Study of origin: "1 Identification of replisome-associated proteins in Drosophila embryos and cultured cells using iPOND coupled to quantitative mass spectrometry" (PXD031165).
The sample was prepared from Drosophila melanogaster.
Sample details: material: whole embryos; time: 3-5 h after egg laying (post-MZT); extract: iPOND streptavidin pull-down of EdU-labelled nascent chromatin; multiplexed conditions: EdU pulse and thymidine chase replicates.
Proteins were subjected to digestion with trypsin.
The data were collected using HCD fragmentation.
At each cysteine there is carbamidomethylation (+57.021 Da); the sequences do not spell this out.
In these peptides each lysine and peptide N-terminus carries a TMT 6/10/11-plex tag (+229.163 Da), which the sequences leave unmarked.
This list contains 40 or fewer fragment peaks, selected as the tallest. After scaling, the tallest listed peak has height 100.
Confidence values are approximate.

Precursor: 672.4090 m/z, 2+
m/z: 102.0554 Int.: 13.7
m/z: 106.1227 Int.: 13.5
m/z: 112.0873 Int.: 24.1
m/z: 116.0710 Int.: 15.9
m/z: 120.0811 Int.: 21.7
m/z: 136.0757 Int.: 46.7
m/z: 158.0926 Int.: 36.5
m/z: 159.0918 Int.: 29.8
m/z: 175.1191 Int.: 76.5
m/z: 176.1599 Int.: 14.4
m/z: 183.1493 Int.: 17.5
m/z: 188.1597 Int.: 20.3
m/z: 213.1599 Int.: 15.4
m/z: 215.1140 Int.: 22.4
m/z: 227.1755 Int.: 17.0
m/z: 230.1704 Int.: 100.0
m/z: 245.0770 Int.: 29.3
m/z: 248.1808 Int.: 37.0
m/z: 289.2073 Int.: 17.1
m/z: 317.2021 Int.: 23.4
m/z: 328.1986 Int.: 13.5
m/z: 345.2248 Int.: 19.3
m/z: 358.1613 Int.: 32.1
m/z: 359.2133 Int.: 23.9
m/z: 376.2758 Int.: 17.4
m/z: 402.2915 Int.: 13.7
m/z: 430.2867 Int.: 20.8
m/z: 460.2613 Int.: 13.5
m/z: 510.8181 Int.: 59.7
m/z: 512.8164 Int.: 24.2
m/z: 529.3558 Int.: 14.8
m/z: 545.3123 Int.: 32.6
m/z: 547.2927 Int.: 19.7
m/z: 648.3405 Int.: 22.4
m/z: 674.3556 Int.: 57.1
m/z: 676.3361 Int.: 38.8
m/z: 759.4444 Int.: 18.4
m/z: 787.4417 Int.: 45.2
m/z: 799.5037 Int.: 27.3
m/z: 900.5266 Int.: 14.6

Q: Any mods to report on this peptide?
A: No, nothing to report.

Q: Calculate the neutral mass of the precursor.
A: Applying (m/z − 1.00728) × 2 yields 1342.803 Da.

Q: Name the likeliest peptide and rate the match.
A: SIDELLVLGR, 0.99

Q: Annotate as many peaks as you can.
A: E immonium 102.0554, R-NH3 immonium 112.0873, y1-NH3 158.0926, y1 175.1191, y2-NH3 215.1140, tag ion 230.1704, a1 289.2073, b1 317.2021, y3-NH3 328.1986, y3 345.2248, int. IDE 358.1613, a2 402.2915, b2 430.2867, b3 545.3123, b4 674.3556, a5 759.4444, b5 787.4417, y7 799.5037, b6 900.5266

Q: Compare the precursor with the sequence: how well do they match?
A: Calculated m/z 672.4084 implies an error of +0.8 ppm.

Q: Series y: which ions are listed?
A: y1, y3 and y7.

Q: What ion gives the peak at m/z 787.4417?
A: It is b5 at m/z 787.4417: the first 5 residues (SIDEL), charge 1+.

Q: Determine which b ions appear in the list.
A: b1, b2, b3, b4, b5 and b6.